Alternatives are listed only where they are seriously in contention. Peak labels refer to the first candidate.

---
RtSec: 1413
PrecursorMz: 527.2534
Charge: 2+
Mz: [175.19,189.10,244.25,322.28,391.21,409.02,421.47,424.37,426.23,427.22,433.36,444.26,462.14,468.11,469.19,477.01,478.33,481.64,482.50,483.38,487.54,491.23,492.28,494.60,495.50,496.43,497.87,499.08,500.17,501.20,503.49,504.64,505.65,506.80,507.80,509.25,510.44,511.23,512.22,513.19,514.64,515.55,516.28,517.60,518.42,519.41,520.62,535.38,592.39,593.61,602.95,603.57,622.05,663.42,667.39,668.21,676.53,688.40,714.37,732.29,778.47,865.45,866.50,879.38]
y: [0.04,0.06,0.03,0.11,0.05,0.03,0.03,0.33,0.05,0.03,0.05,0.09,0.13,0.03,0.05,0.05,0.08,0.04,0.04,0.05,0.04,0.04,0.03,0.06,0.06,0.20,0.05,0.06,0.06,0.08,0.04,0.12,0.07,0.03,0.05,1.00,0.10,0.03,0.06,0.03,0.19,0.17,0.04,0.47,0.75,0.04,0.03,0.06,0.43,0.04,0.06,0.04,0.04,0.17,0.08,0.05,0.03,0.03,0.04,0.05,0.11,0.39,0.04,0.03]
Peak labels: 175.19 y(1)+, 322.28 y(2)+, 421.47 y(3)+, 478.33 y(4)+, 535.38 y(5)+, 592.39 y(6)+, 663.42 y(7)+, 778.47 y(8)+, 865.45 y(9)+, 189.10 b(2)+, 391.21 b(4)+, 462.14 b(5)+, 732.29 b(9)+, 879.38 b(10)+, 424.37 y(9)-H2O++, 444.26 b(5)-H2O+, 501.20 b(6)-H2O+, 714.37 b(9)-H2O+, 491.23 a(6)+, 518.42 parent-H2O++, 866.50 y(9)+ iso1
Proposed peptide: TSSDAGGGVFR
Certainty: confident
Molecular formula: C43H68N14O17; Calculated monoisotopic mass: 1052.4887 Da; Intensity explained: 45%; Bond coverage: 9 of 10; Precursor neutral mass: 1052.492 Da

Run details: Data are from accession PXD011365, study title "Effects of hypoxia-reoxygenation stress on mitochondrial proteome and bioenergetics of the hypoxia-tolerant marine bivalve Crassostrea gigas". Derived from Magallana gigas. Sample conditions: material: gill mitochondria. Protein digestion was performed with trypsin. Dissociation method: CID. Low-resolution MS/MS; allow 0.5 m/z on fragment masses.